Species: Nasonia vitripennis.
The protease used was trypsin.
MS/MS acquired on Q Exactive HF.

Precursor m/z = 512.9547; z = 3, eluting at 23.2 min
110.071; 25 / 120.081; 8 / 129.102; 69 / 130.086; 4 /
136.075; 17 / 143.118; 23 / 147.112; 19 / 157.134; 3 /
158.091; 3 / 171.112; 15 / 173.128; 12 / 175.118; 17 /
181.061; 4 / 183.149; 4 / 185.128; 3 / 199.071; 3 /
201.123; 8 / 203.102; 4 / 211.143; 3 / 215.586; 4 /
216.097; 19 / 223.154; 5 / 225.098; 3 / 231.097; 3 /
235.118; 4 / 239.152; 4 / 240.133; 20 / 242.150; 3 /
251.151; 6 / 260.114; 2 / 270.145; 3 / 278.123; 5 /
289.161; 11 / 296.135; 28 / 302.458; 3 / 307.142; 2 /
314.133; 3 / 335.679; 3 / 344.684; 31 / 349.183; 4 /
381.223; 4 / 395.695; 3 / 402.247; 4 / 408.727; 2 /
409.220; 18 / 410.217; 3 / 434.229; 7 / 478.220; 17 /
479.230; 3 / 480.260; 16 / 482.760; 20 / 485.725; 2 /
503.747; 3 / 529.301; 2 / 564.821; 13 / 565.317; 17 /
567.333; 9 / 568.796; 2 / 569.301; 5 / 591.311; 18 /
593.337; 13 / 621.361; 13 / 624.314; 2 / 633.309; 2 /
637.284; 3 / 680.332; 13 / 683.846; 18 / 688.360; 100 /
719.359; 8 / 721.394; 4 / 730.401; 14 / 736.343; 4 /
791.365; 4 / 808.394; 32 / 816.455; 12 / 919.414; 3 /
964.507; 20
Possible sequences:
1. ASHIALQKPLESSR | confident
Bond coverage: 10 of 13 | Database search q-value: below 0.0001 | Precursor neutral mass: 1535.842 Da | Residues whose order the peaks leave open: A1-H3
Peaks accounted for:
110.071,imm(H)
157.134,int IA-CO
158.091,y1-NH3
175.118,y1
183.149,int PL-CO
185.128,int IA
211.143,int PL
223.154,int HI-CO
225.098,int SH
242.150,int LQ
251.151,int HI
278.123,b3-H2O
296.135,b3
335.679,y6-H2O++
344.684,y6++
349.183,y3
381.223,a4
408.727,y7++
409.220,b4
478.220,y4
480.260,b5
529.301,y9++
564.821,y10++
591.311,y5
593.337,b6
621.361,y11++
688.360,y6
721.394,b7
816.455,y7